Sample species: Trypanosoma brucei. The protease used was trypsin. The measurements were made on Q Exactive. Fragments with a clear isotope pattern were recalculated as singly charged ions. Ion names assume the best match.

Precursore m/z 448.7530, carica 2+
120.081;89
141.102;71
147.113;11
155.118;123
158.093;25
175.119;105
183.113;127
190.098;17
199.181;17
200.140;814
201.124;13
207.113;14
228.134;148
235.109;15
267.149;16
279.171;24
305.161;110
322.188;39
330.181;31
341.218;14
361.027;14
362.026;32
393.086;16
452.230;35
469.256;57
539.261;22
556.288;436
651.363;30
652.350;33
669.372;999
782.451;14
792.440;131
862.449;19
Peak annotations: 175.119 (y1), 322.188 (y2), 469.256 (y3), 556.288 (y4), 669.372 (y5), 782.451 (y6), 228.134 (b2), 341.218 (b3), 158.093 (y1-NH3), 305.161 (y2-NH3), 452.230 (y3-NH3), 539.261 (y4-NH3), 651.363 (y5-H2O), 652.350 (y5-NH3), 200.140 (a2), 183.113 (internal IS-H2O), 201.124 (internal IS), 207.113 (internal SF-CO), 235.109 (internal SF), 120.081 (immonium F)
Candidate: NIISFFR
Posterior probability: 0.99
Competing matches: none found
Modified residues: none
Molecular formula: C43H65N11O10
Precursor mass error: -0.2 ppm
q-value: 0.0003
Organism: Trypanosoma brucei
Neutral mass: 895.491 Da
Order not fixed by the main ion series: none